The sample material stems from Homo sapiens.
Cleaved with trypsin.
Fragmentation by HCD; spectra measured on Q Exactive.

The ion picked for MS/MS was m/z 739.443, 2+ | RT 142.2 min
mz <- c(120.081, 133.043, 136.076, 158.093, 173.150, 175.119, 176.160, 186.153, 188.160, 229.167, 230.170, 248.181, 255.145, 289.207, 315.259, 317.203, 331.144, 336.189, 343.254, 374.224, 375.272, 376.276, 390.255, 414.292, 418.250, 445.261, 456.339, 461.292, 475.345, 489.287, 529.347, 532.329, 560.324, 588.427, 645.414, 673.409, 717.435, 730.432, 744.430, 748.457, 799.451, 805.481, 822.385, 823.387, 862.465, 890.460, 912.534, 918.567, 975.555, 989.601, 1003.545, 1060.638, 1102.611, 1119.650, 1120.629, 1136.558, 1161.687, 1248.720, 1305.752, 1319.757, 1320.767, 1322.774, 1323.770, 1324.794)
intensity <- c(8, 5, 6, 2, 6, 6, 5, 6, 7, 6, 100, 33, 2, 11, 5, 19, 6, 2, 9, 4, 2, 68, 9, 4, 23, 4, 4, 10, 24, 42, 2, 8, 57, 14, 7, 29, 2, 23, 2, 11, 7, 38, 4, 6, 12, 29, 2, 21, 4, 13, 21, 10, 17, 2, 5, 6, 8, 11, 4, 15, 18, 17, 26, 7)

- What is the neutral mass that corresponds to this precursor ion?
  That works out to 1476.871 Da: (m/z − 1.00728) × 2.

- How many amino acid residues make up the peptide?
  Number of residues: 10.

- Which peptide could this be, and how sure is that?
  [+229.1629]-STAALGC[+57.0215]LVK[+229.1629] (almost certain)

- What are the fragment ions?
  {"tag ion": 230.170, "y1": 376.276, "b4": 560.324, "b3": 489.287, "y5": 805.481, "b7": 890.460, "b5": 673.409, "y2": 475.345, "b2": 418.250, "b6": 730.432, "b8": 1003.545, "y6": 918.567, "b1": 317.203, "b9": 1102.611, "y3": 588.427, "y7": 989.601, "a7": 862.465, "y4": 748.457, "a1": 289.207, "a3": 461.292, "y8": 1060.638, "a2": 390.255, "a4": 532.329, "y9": 1161.687, "a5": 645.414, "int(LGC[+57.0215])": 331.144, "Imm-C(cam)": 133.043, "a8": 975.555}

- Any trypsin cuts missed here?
  Zero missed sites.